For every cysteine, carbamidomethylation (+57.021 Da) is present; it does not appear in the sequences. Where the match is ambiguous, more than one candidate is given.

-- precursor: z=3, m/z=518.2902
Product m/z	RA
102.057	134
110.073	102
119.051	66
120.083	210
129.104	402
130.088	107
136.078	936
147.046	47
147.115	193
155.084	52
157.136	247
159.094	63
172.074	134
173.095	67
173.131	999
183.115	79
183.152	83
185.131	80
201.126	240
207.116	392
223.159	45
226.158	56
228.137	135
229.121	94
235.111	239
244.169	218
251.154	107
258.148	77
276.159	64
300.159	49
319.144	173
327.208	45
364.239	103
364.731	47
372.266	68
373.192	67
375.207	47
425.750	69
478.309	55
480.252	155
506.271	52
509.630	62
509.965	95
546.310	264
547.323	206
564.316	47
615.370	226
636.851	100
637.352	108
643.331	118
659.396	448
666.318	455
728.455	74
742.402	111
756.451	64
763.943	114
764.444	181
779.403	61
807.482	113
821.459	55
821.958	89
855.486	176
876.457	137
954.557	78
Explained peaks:
666.32 y6
659.40 b6-H2O
129.10 y1-H2O
546.31 b5-H2O
120.08 immonium F
147.12 y1
480.25 y4
876.46 y8
102.06 a1
130.09 y1-NH3
364.24 int. LLH
110.07 immonium H
258.15 y2-H2O
173.10 a2
276.16 y2
756.45 b7-H2O
779.40 y7
300.16 int. IGE
564.32 b5
Peptide: EALLHLPIGEGFEK
Confidence in the match: 0.99
Elemental formula: C72H113N17O21; Precursor mass error: +12.3 ppm; Intensity explained: 31%; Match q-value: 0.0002; Order not fixed by the main ion series: E1-H5, G9-E10, G11-F12

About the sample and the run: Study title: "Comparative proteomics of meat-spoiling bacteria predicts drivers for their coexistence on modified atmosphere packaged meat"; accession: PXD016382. Recorded for this sample: material: bacterial cells; medium: meat simulation medium; time: exponential growth phase. Digestion was done with trypsin. Acquisition: HCD on Q Exactive HF-X.